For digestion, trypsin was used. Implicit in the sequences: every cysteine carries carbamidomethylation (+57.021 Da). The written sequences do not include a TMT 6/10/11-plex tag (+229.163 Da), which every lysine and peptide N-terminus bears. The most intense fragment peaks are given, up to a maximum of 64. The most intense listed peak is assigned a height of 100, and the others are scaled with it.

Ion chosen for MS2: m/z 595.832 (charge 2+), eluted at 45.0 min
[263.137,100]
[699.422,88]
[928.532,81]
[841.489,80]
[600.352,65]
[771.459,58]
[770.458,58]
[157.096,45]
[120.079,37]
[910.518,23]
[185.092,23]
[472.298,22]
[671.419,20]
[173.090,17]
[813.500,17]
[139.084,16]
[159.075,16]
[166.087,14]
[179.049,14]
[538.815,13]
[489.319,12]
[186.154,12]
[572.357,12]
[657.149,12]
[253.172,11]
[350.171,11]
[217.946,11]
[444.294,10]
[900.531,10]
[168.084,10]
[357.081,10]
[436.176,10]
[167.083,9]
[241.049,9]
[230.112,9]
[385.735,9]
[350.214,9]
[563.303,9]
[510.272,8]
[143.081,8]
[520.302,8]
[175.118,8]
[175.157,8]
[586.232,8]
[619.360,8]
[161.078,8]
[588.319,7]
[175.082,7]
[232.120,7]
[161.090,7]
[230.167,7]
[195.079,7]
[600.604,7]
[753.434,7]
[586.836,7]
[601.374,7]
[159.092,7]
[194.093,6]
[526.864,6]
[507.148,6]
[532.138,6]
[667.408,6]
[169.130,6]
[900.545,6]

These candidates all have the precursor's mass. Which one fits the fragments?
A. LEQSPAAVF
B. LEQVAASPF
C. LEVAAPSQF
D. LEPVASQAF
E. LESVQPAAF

Chosen: B (LEQVAASPF). Match counts for b and y ions: 3 for A, 9 for B, 2 for C, 2 for D and 2 for E.

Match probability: 0.99
Assignments: immonium F 120.079, int. AA 143.081, int. SP-28 157.096, int. AS 159.075, y1 166.087, int. SP-18 167.083, int. SP 185.092, int. AAS 230.112, cleaved tag 230.167, y2 263.137, y3 350.171, a2 444.294, b2 472.298, a3 572.357, prec-18(2+) 586.836, b3 600.352, b4 699.422, b5-17 753.434, b5 770.458, a6 813.500, b6 841.489, a7 900.531, b7-18 910.518, b7 928.532